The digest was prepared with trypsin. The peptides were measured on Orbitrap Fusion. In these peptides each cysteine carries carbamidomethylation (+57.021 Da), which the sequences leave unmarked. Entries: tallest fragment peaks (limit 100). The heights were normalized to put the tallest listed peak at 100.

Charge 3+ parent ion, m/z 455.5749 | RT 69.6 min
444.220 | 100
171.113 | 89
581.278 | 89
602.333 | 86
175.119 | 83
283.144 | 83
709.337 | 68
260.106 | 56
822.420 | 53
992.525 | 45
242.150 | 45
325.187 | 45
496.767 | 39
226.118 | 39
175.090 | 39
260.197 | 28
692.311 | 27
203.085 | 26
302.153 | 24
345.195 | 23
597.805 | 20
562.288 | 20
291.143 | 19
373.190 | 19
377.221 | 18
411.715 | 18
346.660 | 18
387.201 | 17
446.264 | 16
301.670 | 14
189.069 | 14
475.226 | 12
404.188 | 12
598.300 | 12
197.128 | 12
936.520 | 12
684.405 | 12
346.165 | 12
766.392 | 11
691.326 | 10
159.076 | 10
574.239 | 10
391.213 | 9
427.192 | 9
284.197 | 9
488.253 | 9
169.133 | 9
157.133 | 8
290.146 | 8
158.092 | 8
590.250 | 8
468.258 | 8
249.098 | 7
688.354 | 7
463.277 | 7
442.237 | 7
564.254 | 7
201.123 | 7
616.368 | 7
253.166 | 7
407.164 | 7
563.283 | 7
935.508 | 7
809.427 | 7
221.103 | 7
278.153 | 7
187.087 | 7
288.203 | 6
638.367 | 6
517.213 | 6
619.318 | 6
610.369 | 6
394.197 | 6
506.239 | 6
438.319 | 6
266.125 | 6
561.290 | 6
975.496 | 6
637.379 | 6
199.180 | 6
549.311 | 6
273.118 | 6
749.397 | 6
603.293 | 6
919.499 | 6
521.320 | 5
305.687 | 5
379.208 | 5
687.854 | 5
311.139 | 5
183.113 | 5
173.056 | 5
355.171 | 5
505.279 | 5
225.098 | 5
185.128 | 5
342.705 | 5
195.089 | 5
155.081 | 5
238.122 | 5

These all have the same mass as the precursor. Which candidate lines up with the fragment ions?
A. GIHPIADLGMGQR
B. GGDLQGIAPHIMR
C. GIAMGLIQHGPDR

Best fit: C
Match counts for b and y ions: 3 for A, 2 for B and 19 for C.

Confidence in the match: 99%
Peak identities:
mz,ion
155.081,int(GP)
157.133,int(IA-CO)
158.092,y1-NH3
171.113,b2
175.090,int(AM-CO)
175.119,y1
185.128,int(IA)
189.069,int(MG)
195.089,int(HG)
203.085,int(AM)
242.150,b3
260.106,int(AMG)
266.125,int(QH)
273.118,y2-NH3
284.197,int(GLI)
290.146,y2
291.143,y5++
302.153,int(MGL)
345.195,a4
346.165,y6-H2O++
346.660,y6-NH3++
355.171,y6++
373.190,b4
379.208,int(IQH)
387.201,y3
407.164,int(HGPD)
411.715,y7++
427.192,y4-NH3
444.220,y4
468.258,y8++
488.253,y9-NH3++
496.767,y9++
562.288,y10++
564.254,y5-NH3
581.278,y5
597.805,y11++
638.367,b7-H2O
691.326,y6-H2O
692.311,y6-NH3
709.337,y6
822.420,y7
935.508,y8
975.496,y9-NH3
992.525,y9